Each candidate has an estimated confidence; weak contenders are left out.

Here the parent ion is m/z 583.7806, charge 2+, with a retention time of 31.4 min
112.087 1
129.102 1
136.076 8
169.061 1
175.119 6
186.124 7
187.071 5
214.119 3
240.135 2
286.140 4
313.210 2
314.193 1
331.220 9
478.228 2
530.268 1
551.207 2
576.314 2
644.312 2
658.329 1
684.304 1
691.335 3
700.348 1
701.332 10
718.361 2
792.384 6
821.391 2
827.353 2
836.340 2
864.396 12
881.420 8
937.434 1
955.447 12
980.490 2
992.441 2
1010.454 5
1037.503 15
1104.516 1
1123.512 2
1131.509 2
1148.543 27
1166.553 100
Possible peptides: {"EGVYGNTDRR": "very high"}
Monoisotopic mass: 1165.5476 Da
Error: -0.8 ppm
Explained intensity: 70%
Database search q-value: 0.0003
Precursor neutral mass: 1165.547 Da
Fragment matches:
imm. R-NH3	112.087
imm. Y	136.076
b2-H2O	169.061
y1	175.119
b2	187.071
b3	286.140
y2-H2O	313.210
y2-NH3	314.193
y2	331.220
y4-NH3	530.268
y5-NH3	644.312
y6-H2O	700.348
y6-NH3	701.332
y6	718.361
b8	836.340
y7-NH3	864.396
y7	881.420
y8	980.490
b9	992.441
y9	1037.503
parent	1166.553

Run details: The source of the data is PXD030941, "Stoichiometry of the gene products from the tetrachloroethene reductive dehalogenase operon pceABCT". Digestion: trypsin. The instrument was Orbitrap Exploris 480.